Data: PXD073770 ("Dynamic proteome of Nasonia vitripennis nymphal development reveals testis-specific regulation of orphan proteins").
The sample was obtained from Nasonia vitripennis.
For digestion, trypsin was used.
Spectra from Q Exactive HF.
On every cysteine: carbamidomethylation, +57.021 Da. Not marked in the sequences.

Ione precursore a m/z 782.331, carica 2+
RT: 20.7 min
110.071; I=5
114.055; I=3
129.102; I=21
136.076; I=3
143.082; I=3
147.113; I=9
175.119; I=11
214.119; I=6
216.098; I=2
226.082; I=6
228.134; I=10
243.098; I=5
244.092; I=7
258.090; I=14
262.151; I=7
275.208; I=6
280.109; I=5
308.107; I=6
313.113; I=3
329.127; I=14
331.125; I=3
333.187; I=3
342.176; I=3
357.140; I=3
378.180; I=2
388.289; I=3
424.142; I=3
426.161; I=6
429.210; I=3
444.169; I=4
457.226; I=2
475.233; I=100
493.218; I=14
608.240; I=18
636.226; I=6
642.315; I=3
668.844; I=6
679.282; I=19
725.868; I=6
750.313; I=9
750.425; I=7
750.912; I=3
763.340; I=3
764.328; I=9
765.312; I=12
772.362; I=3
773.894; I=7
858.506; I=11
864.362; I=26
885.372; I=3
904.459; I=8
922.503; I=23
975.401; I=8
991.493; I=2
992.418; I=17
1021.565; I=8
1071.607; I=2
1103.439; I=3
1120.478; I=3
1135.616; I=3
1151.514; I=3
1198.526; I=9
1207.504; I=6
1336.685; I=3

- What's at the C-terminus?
  R, that is, arginine.

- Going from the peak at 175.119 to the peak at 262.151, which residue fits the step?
  A difference of 87.032 is observed; it matches serine (S), residue mass 87.032.

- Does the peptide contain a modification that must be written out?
  Yes, report acetylation on the N-terminus.

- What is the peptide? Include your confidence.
  [Acetyl]-AENSQQNAADCASR (confidence 90%)

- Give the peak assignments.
  114.055 → b(1)
175.119 → y(1)
243.098 → b(2)
262.151 → y(2)
313.113 → internal-ENS-18
331.125 → internal-ENS
333.187 → y(3)
357.140 → b(3)
426.161 → b(4)-18
444.169 → b(4)
493.218 → y(4)
608.240 → y(5)
679.282 → y(6)
750.313 → y(7)
864.362 → y(8)
885.372 → b(8)
975.401 → y(9)-17
992.418 → y(9)
1103.439 → y(10)-17
1120.478 → y(10)
1207.504 → y(11)